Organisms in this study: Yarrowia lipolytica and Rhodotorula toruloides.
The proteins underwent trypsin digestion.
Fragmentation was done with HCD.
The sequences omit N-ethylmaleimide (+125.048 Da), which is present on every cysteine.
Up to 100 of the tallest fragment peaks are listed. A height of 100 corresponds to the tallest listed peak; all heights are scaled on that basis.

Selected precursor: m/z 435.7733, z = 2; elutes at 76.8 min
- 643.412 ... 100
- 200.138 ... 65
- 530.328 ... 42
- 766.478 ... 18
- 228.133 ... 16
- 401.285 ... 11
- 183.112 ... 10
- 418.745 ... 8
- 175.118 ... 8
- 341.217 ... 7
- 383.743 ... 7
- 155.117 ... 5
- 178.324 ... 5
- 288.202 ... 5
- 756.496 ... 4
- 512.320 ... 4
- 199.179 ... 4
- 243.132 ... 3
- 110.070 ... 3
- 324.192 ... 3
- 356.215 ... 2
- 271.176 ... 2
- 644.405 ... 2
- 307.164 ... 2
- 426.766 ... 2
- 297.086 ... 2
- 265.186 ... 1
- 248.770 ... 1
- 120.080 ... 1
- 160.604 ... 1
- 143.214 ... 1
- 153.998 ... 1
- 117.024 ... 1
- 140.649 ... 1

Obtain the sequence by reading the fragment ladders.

The precursor ion at m/z 435.7733 carries charge 2+, so its neutral mass is 869.532 Da.

For the y series, read from the C-terminus and start from water plus a proton (19.018):
y1 175.118: +156.100 = R
y2 288.202: +113.084 = L/I
y3 401.285: +113.083 = L/I
y4 530.328: +129.043 = E
y5 643.412: +113.084 = L/I
y6 756.496: +113.084 = L/I
Between the last y ion and the whole peptide (MH+): 114.04 = N

Stepping through the b ions from the N-terminus, beginning from a proton (1.007):
b2 228.133: +227.126 = a gap (could be A + R, or L/I + N, or Q + V, in either order)
b3 341.217: +113.084 = L/I

Peptide: NLLELLR | calculated mass: 869.533 Da. The ladders do not distinguish L from I.

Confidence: 99%
Ion assignments:
175.12 y1
200.14 a2
228.13 b2
243.13 internal LE
271.18 y2-NH3
288.20 y2
324.19 b3-NH3
341.22 b3
356.22 internal LLE
401.29 y3
426.77 precursor-H2O²⁺
512.32 y4-H2O
530.33 y4
643.41 y5
756.50 y6